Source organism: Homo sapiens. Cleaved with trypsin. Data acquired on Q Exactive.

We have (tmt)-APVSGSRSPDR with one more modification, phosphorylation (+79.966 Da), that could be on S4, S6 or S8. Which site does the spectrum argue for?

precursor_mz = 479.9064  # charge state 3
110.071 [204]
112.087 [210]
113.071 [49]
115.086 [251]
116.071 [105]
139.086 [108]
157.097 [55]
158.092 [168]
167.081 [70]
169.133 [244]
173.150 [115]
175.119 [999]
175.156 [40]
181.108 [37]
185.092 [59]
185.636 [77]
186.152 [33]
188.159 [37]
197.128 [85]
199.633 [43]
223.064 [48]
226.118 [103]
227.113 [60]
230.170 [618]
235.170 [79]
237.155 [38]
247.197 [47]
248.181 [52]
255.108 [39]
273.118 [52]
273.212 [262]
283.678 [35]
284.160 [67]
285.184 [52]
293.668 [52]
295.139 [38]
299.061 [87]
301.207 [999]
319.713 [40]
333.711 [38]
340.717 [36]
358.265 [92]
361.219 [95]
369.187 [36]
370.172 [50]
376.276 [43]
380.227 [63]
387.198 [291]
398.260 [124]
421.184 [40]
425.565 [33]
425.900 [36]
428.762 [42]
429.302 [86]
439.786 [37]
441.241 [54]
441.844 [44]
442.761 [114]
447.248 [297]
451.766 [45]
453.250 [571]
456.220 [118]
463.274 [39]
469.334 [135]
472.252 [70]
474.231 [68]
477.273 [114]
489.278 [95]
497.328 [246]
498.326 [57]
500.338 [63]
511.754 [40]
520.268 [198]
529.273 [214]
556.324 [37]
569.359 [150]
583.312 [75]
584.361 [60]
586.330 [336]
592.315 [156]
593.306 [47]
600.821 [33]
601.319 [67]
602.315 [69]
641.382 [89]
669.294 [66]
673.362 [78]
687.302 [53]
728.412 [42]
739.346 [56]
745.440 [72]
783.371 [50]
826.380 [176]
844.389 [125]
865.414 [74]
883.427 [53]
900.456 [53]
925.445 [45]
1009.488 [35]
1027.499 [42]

The modified residue is S8: (tmt)-APVSGSRS(ph)PDR. A fit to b7++ at 442.761 and b6 at 728.412 is obtained with S8 and not with S6. The site that agrees with b7++ at 442.761, b4 at 584.361 and b5 at 641.382 is S8 and not S4.

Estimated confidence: good
Assigned peaks: {"112.09": "Imm-R-NH3", "158.09": "y1-NH3", "175.12": "y1", "230.17": "intact tag", "273.12": "y2-NH3", "273.21": "a1", "284.16": "internal PVS", "301.21": "b1", "369.19": "y3-H2O", "370.17": "y3-NH3", "387.20": "y3", "398.26": "b2", "442.76": "b7++", "447.25": "prec-H3PO4+++", "456.22": "y4-H3PO4", "469.33": "a3", "474.23": "prec-NH3+++", "477.27": "b8-H3PO4++", "497.33": "b3", "520.27": "y10-H3PO4++", "583.31": "b10-H3PO4++", "584.36": "b4", "641.38": "b5", "728.41": "b6"}